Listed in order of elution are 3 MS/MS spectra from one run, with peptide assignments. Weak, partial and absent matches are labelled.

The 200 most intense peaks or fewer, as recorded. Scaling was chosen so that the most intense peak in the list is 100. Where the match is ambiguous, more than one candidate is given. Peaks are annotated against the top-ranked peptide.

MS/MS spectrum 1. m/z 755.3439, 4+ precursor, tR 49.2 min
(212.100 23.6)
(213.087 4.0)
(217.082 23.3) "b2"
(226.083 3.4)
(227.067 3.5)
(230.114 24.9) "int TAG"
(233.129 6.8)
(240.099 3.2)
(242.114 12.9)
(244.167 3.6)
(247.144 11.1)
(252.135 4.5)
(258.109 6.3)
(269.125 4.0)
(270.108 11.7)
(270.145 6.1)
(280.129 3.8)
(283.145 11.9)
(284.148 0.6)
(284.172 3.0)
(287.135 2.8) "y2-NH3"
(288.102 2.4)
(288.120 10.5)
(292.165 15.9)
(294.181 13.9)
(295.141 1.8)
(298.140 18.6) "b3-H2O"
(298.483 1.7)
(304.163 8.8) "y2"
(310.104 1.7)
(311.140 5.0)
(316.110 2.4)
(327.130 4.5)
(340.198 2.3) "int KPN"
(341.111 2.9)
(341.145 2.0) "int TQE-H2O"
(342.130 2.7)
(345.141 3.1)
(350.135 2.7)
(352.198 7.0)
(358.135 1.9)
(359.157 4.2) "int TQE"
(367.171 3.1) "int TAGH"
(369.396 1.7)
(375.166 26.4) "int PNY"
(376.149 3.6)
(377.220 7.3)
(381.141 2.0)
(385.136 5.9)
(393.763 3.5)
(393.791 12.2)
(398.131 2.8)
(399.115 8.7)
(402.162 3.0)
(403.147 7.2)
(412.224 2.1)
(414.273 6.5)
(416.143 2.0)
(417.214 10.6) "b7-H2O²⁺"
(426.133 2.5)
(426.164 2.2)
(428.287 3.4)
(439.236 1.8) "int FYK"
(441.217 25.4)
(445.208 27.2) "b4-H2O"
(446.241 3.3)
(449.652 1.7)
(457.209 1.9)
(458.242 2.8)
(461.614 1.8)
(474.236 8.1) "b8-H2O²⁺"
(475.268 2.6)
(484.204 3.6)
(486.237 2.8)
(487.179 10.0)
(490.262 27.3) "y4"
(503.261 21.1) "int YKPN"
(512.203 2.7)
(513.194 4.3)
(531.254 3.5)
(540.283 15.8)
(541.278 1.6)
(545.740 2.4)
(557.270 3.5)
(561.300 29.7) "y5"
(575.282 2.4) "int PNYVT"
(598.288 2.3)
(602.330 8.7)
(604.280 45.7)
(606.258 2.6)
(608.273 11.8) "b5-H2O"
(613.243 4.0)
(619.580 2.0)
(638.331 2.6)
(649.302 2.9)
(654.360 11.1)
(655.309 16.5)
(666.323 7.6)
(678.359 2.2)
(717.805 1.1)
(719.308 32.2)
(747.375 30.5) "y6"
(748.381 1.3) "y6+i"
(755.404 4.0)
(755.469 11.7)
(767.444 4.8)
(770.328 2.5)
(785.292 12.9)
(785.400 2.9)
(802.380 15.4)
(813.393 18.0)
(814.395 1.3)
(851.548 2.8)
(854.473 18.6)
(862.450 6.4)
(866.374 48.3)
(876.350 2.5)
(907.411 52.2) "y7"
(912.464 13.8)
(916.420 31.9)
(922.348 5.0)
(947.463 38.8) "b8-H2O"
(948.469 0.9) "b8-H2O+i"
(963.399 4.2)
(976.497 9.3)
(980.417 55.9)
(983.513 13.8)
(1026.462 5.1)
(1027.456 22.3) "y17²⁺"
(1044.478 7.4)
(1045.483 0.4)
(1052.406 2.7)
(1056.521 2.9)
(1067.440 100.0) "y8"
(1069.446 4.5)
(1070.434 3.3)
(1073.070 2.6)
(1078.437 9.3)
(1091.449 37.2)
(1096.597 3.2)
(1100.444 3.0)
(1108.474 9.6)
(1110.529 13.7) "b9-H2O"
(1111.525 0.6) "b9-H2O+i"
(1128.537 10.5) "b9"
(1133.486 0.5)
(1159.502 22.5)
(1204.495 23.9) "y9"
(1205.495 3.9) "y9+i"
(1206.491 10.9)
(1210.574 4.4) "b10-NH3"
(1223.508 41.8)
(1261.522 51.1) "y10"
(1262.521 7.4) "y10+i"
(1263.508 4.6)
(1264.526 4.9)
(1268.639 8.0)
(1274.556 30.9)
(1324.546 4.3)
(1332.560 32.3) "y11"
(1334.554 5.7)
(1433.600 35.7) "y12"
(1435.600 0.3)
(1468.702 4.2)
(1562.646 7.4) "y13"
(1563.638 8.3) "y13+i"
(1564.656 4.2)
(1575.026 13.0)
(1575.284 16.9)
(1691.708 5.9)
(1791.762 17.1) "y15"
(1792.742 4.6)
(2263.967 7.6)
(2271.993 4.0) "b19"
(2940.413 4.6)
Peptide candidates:
1. ESVFYKPNYVTQETAGHC[Carbamidomethyl]C[Carbamidomethyl]WASVER, 99%
Modified residues: carbamidomethylation on C18 and carbamidomethylation on C19 | Intensity explained: 40% | Cleavages seen: 15 of 24 | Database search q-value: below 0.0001 | Organism: Schistosoma mansoni

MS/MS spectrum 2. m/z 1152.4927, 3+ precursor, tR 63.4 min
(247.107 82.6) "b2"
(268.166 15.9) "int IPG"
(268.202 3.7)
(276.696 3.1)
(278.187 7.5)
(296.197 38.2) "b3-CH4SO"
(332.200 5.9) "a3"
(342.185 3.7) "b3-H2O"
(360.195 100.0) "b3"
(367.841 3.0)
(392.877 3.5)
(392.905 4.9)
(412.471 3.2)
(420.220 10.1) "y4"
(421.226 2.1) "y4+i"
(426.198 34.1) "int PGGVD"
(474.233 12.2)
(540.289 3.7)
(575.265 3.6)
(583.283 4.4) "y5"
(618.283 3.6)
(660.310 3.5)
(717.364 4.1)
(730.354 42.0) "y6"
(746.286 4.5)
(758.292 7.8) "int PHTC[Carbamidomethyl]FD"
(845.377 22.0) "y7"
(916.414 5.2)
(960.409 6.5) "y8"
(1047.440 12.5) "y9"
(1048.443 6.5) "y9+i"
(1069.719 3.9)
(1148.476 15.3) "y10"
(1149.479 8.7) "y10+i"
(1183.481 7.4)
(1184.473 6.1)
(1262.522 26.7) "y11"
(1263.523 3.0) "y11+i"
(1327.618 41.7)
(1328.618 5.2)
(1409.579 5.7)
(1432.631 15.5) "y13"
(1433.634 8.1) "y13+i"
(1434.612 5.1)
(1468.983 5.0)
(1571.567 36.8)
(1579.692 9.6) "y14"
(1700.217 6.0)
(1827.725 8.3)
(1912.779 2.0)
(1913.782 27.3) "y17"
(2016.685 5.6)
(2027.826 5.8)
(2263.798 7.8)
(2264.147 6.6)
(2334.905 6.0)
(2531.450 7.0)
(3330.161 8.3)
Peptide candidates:
1. M[Oxidation]VIPGGVDPHTC[Carbamidomethyl]FDSSC[Carbamidomethyl]FGLNTSDDFYSGTR, 90%
Modified residues: oxidation on M1, carbamidomethylation on C12 and carbamidomethylation on C17 | Intensity explained: 67% | Cleavages seen: 13 of 30 | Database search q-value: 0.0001 | Organism: Schistosoma mansoni

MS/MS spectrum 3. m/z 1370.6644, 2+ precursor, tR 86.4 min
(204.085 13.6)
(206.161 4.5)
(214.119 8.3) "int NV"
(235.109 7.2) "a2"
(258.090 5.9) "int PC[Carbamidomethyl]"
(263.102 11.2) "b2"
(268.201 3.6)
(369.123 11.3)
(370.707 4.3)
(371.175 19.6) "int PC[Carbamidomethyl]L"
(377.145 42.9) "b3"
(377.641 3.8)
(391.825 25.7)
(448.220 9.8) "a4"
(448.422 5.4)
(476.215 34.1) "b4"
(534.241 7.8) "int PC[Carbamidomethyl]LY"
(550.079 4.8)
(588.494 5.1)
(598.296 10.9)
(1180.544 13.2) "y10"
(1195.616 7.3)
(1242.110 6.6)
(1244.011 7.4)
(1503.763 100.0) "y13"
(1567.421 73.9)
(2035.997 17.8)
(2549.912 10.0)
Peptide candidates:
1. DFNVVEPC[Carbamidomethyl]LYPIIIQFDQEEGSK, 60%
2. another sequence or form, 40%

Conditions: The biological material was derived from Schistosoma mansoni. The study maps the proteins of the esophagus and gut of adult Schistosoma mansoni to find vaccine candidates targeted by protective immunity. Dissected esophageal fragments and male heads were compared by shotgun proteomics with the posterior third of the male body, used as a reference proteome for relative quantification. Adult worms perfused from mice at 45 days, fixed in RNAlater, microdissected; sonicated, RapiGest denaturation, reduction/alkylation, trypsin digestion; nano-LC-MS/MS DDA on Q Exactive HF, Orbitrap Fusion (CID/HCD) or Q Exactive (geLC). Digestion enzyme: trypsin.